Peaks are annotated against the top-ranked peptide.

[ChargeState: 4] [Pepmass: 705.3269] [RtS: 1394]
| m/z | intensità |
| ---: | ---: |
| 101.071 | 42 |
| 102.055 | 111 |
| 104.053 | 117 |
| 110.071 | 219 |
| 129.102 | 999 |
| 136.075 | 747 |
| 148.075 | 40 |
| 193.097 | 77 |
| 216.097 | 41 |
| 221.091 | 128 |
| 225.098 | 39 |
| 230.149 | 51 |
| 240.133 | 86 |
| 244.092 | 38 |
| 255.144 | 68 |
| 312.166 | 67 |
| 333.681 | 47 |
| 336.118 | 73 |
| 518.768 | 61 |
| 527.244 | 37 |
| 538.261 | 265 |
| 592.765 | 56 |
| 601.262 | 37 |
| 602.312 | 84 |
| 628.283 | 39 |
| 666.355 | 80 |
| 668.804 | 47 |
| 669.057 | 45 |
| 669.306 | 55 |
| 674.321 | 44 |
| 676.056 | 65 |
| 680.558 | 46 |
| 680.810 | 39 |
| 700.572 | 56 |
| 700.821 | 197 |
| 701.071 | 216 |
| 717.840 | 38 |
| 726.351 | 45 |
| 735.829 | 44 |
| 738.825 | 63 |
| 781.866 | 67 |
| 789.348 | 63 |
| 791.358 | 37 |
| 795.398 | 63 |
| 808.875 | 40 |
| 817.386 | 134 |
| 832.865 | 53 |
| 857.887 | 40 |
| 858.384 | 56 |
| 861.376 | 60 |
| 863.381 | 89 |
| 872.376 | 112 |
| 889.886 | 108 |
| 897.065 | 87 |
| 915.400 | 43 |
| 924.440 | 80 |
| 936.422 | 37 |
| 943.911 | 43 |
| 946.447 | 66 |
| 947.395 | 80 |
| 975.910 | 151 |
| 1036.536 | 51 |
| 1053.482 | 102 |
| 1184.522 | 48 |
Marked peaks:
  255.144 y2 +HV
  312.166 y3 +G
  538.261 y5 +PE
  666.355 y6 +K
  333.681 y6(2+)
  795.398 y7 +E
  924.440 y8 +E
  1053.482 y9 +E
  527.244 y9(2+)
  1184.522 y10 +M
  592.765 y10(2+)
  628.283 y11(2+) +A
  735.829 y13(2+) +SQ
  872.376 y16(2+) +GTD
  936.422 y17(2+) +K
  791.358 y22(3+)
  863.381 y24(3+) +SE
  897.065 y25(3+) +T
  230.149 b2 +KT
  602.312 b6
  946.447 b9 +TNE
  674.321 b13(2+)
  717.840 b14(2+) +S
  781.866 b15(2+) +Q
  817.386 b16(2+) +A
  808.875 b16-NH3(2+)
  700.572 precursor-H2O(4+)
  700.821 precursor-NH3(4+)
  101.071 imm Q
  102.055 imm E
  104.053 imm M
  110.071 imm H
  701.071 precursor-NH3(4+)+i
Rank 1: KTSEGVTNEKGTDSQAMEEEKPEGHV picked at isotope +1 (highly likely)
Chemical formula: C114H185N33O48S | Calculated mass: 2816.2770 Da | Protein's organism: Homo sapiens | Precursor neutral mass: 2817.278 Da (M+1 peak) | Residues whose order the peaks leave open: S3-E4, G5-V6, T7-E9, G11-D13, P22-E23, H25-V26

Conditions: Organism(s): Homo sapiens. Fragmentation was carried out by HCD.